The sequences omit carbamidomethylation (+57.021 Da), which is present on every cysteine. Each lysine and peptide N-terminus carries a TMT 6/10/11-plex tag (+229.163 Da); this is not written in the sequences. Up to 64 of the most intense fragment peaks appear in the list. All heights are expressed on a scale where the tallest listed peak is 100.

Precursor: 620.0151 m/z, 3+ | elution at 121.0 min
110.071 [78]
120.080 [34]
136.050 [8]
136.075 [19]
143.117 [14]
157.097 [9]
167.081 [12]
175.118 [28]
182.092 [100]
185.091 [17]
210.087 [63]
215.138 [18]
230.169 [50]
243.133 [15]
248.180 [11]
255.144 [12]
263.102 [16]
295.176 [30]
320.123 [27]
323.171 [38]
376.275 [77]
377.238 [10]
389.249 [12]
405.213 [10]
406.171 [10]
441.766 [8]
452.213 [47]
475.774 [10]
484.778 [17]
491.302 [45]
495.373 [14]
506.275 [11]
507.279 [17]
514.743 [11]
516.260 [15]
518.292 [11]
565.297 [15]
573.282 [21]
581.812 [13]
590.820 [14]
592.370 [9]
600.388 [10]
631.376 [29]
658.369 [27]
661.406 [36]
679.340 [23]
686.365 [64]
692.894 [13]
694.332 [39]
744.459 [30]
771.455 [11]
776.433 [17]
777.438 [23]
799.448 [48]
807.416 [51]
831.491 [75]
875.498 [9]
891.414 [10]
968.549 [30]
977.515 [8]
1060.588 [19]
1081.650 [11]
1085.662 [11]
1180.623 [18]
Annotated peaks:
376.275	y1
686.365	b5
230.169	cleaved tag
799.448	b6
491.302	y2
661.406	y4
658.369	a5
573.282	b4
776.433	y5
516.260	b3
771.455	a6
875.498	y6
First choice: GNDGLLPSVDGIDK
Est. probability: 99%
Mods: only the fixed ones
Error: -0.8 ppm
Share of listed intensity explained: 26%
Cleavages seen: 9 of 13
From protein: Cordon-bleu ubiquitin-like domain-containing protein (COBLL1, A0ABI7ZK83)

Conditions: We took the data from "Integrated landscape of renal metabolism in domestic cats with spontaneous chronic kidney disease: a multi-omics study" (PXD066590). Taxonomy: Felis catus. Conditions of this sample: material: kidney cortex. Digestion was done with trypsin. Spectra from Orbitrap Fusion Lumos.